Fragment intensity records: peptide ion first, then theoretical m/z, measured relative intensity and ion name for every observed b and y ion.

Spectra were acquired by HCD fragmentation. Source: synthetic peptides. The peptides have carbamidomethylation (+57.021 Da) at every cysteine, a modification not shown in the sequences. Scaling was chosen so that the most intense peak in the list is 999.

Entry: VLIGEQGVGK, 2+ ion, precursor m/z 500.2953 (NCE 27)
787.431,999[y8] 213.160,959[b2]
674.347,739[y7] 394.219,460[y8²⁺]
204.134,90[y2] 450.761,90[y9²⁺]
900.515,90[y9] 617.325,70[y6]
326.244,60[b3] 360.224,60[y4]
488.283,60[y5] 147.113,20[y1]
303.203,20[y3] 383.265,10[b4]

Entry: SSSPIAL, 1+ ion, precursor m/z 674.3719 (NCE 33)
413.276,999[y4] 359.156,270[b4]
472.240,260[b5] 500.308,190[y5]
543.277,160[b6] 203.139,140[y2]

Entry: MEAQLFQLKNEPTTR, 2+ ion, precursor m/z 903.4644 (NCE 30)
1233.659,999[y10] 845.448,729[y7]
773.423,719[y13²⁺] 474.267,709[y4]
1086.590,709[y9] 717.353,629[y6]
958.532,599[y8] 1346.743,400[y11]
261.090,360[b2] 460.186,350[b4]
573.270,280[b5] 673.875,260[y11²⁺]
332.127,220[b3] 603.310,220[y5]
737.904,220[y12²⁺] 1332.662,210[b11]
617.333,170[y10²⁺] 837.944,170[y14²⁺]
175.119,160[y1] 720.339,160[b6]
961.481,130[b8] 848.397,100[b7]
1545.838,70[y13] 1474.801,60[y12]
1089.576,30[b9] 1203.619,30[b10]

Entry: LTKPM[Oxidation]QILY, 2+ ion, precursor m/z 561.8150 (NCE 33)
182.081,999[y1] 828.465,420[b7]
715.381,390[b6] 295.165,380[y2]
358.194,200[b6²⁺] 215.139,180[b2]
941.549,120[b8] 414.736,50[b7²⁺]
587.322,50[b5] 780.396,50[y6]
1009.539,50[y8] 908.491,40[y7]
343.234,30[b3]

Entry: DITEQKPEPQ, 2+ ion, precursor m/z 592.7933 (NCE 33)
244.129,999[y2] 147.076,310[y1]
229.118,270[b2] 470.225,260[y4]
956.468,190[y8] 726.378,170[y6]
598.320,150[y5] 330.166,90[b3]
855.421,80[y7] 941.457,50[b8]
471.232,40[b8²⁺] 478.738,40[y8²⁺]
459.209,20[b4] 587.267,20[b5]
535.280,10[y9²⁺] 1038.510,10[b9]